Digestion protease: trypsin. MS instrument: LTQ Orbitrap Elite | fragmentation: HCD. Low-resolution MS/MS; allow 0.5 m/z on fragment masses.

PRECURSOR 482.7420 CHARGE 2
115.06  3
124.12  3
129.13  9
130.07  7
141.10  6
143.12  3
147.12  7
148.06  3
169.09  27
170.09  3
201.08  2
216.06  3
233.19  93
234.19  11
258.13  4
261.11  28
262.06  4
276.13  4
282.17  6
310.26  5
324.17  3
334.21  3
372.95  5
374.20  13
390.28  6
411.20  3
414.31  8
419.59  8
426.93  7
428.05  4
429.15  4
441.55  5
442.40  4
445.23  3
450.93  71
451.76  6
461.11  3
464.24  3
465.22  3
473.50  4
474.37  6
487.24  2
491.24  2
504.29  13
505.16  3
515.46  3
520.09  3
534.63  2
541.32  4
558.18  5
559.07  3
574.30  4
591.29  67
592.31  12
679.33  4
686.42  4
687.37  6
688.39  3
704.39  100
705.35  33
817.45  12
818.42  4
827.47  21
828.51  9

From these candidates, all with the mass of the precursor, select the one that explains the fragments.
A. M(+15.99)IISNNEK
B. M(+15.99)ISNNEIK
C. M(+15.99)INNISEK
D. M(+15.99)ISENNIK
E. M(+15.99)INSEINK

A. Matched fragment ions of the b and y series: 10 for A, 6 for B, 6 for C, 8 for D and 7 for E.

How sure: 99%
Identified fragments: 129.13 y(1)-H2O, 147.12 y(1), 233.19 a(2), 258.13 y(2)-H2O, 261.11 b(2), 276.13 y(2), 374.20 b(3), 390.28 y(3), 487.24 y(4)-NH3, 504.29 y(4), 505.16 y(4) iso1, 558.18 b(5)-NH3, 574.30 y(5)-NH3, 591.29 y(5), 592.31 y(5) iso1, 686.42 y(6)-H2O, 687.37 y(6)-NH3, 688.39 y(6)-NH3 iso1, 704.39 y(6), 705.35 y(6) iso1, 817.45 y(7), 818.42 b(7)